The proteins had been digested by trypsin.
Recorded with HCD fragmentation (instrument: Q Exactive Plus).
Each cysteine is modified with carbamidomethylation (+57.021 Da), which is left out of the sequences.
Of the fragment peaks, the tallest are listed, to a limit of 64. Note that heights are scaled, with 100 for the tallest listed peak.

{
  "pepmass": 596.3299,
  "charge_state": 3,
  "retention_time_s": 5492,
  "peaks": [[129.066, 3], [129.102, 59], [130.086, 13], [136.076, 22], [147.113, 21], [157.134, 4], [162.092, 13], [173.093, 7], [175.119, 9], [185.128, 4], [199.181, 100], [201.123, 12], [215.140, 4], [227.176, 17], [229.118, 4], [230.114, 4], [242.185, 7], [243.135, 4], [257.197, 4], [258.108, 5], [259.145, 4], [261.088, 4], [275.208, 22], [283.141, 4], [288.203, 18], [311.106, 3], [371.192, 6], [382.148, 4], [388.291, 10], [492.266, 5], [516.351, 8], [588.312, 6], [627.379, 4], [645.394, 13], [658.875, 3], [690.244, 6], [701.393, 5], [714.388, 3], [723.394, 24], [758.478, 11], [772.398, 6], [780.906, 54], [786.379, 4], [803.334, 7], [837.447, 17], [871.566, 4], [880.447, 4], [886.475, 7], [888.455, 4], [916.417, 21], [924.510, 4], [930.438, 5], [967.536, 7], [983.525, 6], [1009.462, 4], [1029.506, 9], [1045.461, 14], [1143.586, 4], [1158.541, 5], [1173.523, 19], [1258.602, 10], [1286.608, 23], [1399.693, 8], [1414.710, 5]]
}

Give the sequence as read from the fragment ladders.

Precursor (3+) at m/z 596.3299: neutral mass 1785.968 Da.

Here is the y series, read from the C-terminus and starting from water plus a proton (19.018):
y1 147.113: +128.095 = K
y2 275.208: +128.095 = K
y3 388.291: +113.083 = L/I
y4 516.351: +128.060 = Q
y5 645.394: +129.043 = E
y6 758.478: +113.084 = L/I
y7 871.566: +113.088 = L/I
From the last y ion up to MH+: 915.41 = a gap of unknown composition

Start at 1.007 (a proton) and follow the b series from the N-terminus:
b2 227.176: +226.169 = possibly L/I + L/I
b? 916.417: +689.241 = a gap of unknown composition
b? 1029.506: +113.089 = L/I
b? 1399.693: +370.187 = a gap of unknown composition
Final b -> MH+ less water: 369.27 = a gap of unknown composition

What the steps support is <gap 226.169><gap 689.241>LLEQLKK; they leave the rest open. L is written for L/I.

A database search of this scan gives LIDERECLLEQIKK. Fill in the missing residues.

226.169: LI, 226.168 by calculation
689.241: DEREC(+57.02), 689.244 by calculation
Total: 1785.966 Da calculated, 1785.968 Da from the precursor.

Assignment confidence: 0.99
Labelled peaks:
ion	m/z
y1-H2O	129.102
y1-NH3	130.086
y1	147.113
a2	199.181
int. ID-CO	201.123
int. LE-CO	215.140
b2	227.176
int. ID	229.118
int. EQ-CO	230.114
int. IK	242.185
int. LE	243.135
y2-H2O	257.197
int. EQ	258.108
y2	275.208
int. LEQ	371.192
y3	388.291
y4	516.351
y5-H2O	627.379
y5	645.394
y10++	658.875
y11-H2O++	714.388
y11++	723.394
y6	758.478
y12-NH3++	772.398
y12++	780.906
y13++	837.447
y7	871.566
b7	916.417
b8	1029.506
b11	1399.693